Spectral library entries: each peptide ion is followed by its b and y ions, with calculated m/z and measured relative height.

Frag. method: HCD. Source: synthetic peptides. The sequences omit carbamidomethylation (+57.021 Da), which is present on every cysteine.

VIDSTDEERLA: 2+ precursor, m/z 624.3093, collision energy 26
203.139 1 y2
213.160 26 b2
328.187 11 b3
359.240 3 y3
415.219 2 b4
417.204 1 y7++
460.720 1 y8++
488.283 5 y4
516.266 1 b5
518.233 1 y9++
523.243 3 b9++
574.775 4 y10++
579.786 2 b10++
617.325 6 y5
631.293 1 b6
732.352 14 y6
760.336 1 b7
833.400 11 y7
889.379 1 b8
920.432 22 y8
1035.459 100 y9
1045.480 2 b9
1148.543 6 y10

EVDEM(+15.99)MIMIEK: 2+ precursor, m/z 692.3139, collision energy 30
147.113 40 y1
229.118 29 b2
276.155 53 y2
344.145 3 b3
389.239 54 y3
456.224 7 y7++
473.188 2 b4
520.280 100 y4
578.258 4 y9++
620.223 4 b5
633.364 46 y5
751.264 3 b6
764.404 64 y6
864.348 2 b7
911.440 41 y7
1040.483 18 y8
1155.509 60 y9

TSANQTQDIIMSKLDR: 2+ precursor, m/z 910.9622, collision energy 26
175.119 78 y1
189.087 8 b2
260.124 8 b3
290.146 26 y2
374.167 33 b4
403.230 56 y3
502.226 40 b5
531.325 29 y4
603.273 18 b6
618.357 82 y5
724.382 13 y12++
749.397 100 y6
781.404 81 y13++
816.922 72 y14++
846.359 43 b8
860.438 26 y15++
862.482 94 y7
959.443 24 b9
975.566 70 y8
1072.527 32 b10
1090.593 71 y9
1203.567 9 b11
1218.651 76 y10
1319.699 92 y11
1447.757 10 y12

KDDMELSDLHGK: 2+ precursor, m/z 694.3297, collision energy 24
147.113 7 y1
204.134 82 y2
244.129 31 b2
341.193 47 y3
359.156 49 b3
454.277 100 y4
490.197 19 b4
515.255 5 y9++
569.304 17 y5
572.769 9 y10++
592.766 47 b10++
619.239 29 b5
621.277 53 b11++
630.282 83 y11++
656.336 62 y6
732.323 37 b6
769.420 56 y7
819.355 9 b7
898.463 37 y8
934.382 71 b8
1029.503 44 y9
1047.466 33 b9
1144.530 40 y10
1184.525 36 b10
1241.547 5 b11
1259.557 56 y11

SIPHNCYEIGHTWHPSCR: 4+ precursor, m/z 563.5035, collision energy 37
175.119 11 y1
201.123 11 b2
260.121 16 y4++
328.650 7 y5++
335.150 5 y2
360.831 1 y8+++
379.838 3 y9+++
422.182 18 y3
472.214 7 y7++
501.211 2 b8++
519.234 100 y4
540.743 9 y8++
569.254 12 y9++
625.796 6 y10++
651.946 7 y15+++
656.293 33 y5
684.297 2 y16+++
709.309 2 b6
771.849 3 y12++
842.373 26 y6
851.864 2 y13++
908.886 7 y14++
943.420 25 y7
1080.479 6 y8
1137.501 9 y9

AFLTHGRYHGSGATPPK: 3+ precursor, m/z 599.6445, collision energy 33
147.113 13 y1
219.113 39 b2
244.166 44 y2
332.197 4 b3
341.218 100 y3
433.245 3 b4
442.266 4 y4
542.278 4 b9++
614.305 20 b11++
614.315 20 y12++
642.815 15 b12++
678.334 36 b13++
682.845 27 y13++
714.378 9 y8
728.858 32 b14++
733.368 35 y14++
783.426 11 b7
789.910 26 y15++

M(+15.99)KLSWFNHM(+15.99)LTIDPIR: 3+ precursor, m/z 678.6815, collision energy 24
175.119 11 y1
276.138 26 b2
385.256 100 y3
389.222 20 b3
476.254 6 b4
487.771 4 y8++
500.283 11 y4
530.755 14 b8++
556.300 17 y9++
604.273 17 b9++
613.367 13 y5
660.815 13 b10++
662.333 8 b5
686.856 7 y11++
714.414 21 y6
779.895 9 y12++
809.401 4 b6
823.411 35 y13++
825.394 35 b13++
827.499 21 y7
879.953 36 y14++
923.444 6 b7
974.534 8 y8

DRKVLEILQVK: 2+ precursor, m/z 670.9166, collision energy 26
147.113 100 y1
246.181 56 y2
374.240 20 y3
484.300 10 b8++
487.324 14 y4
548.330 52 b9++
597.864 70 b10++
613.403 84 y10++
741.425 18 b6
854.509 22 b7
967.594 22 b8
1095.652 38 b9
1194.720 20 b10

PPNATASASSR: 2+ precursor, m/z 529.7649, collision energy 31
175.119 4 y1
195.113 4 b2
309.156 5 b3
380.193 6 b4
420.220 4 y4
432.712 2 y9++
481.239 100 y10++
481.241 100 b5
507.252 19 y5
552.278 3 b6
578.289 22 y6
679.337 26 y7
750.374 18 y8
864.417 24 y9
961.470 28 y10

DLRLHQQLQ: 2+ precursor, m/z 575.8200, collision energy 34
147.076 26 y1
229.118 1 b2
260.160 16 y2
318.185 3 b5++
382.214 34 b6++
385.219 9 b3
388.219 2 y3
446.243 100 b7++
461.764 1 y7++
498.303 4 b4
502.785 18 b8++
516.278 2 y4
518.307 4 y8++
635.362 31 b5
653.337 2 y5
763.421 20 b6
766.421 1 y6
891.480 12 b7
922.522 1 y7
1004.564 4 b8

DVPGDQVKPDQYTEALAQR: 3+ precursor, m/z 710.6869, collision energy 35
175.119 37 y1
215.103 14 b2
303.178 10 y2
374.215 27 y3
394.717 2 y7++
487.299 28 y4
558.336 59 y5
612.262 3 b6
646.318 12 y11++
687.378 54 y6
710.365 100 y12++
759.899 5 y13++
788.426 59 y7
823.928 3 y14++
881.442 3 y15++
909.953 20 y16++
951.489 23 y8
958.479 25 y17++
1079.548 15 y9
1194.575 9 y10
1291.628 33 y11
1419.723 3 y12